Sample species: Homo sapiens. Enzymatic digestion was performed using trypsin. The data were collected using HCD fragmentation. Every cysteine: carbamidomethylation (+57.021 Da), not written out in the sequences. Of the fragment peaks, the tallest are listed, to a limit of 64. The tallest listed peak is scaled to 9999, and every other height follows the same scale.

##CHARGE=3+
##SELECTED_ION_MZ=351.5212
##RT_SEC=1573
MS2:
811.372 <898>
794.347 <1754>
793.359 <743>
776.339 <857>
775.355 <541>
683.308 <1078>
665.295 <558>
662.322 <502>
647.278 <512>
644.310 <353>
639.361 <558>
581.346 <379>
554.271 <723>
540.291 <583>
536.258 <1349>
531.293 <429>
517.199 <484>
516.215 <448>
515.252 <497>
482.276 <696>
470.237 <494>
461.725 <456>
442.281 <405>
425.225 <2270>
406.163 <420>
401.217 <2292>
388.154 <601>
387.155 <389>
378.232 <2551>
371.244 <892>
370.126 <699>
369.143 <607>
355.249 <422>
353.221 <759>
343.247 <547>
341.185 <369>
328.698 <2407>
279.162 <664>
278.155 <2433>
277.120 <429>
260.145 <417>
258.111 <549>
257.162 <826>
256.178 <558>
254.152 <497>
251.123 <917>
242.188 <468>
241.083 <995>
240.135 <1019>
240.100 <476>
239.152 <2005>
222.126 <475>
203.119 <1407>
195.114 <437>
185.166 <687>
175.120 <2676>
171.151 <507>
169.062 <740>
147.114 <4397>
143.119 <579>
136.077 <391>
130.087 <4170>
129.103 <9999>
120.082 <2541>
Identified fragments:
y1: 147.11
y2: 278.16
y3: 425.23
y4: 554.27
y5: 683.31
y6: 811.37
y7(2+): 470.24
b2: 242.19
y1-H2O: 129.10
y1-NH3: 130.09
y2-H2O: 260.15
y4-H2O: 536.26
y5-H2O: 665.30
y6-H2O: 793.36
y6-NH3: 794.35
y7-NH3(2+): 461.73
b3-NH3: 353.22
int QEQ(+0.98)-H2O: 369.14
int QEQ(+0.98): 387.16
int EQ(+0.98)F-H2O: 388.15
int EQ(+0.98)F: 406.16
int KQEQ(+0.98): 515.25
immonium F: 120.08
Top candidate: IKQEQ(+0.98)FMK (prob. 99%)
PTMs: deamidation on Q5 | Elemental formula: C47H77N11O14S | Error: +4.3 ppm | Explained intensity: 53% | Cleavages seen: 7 of 7 | Organism: Homo sapiens | Precursor neutral mass: 1051.542 Da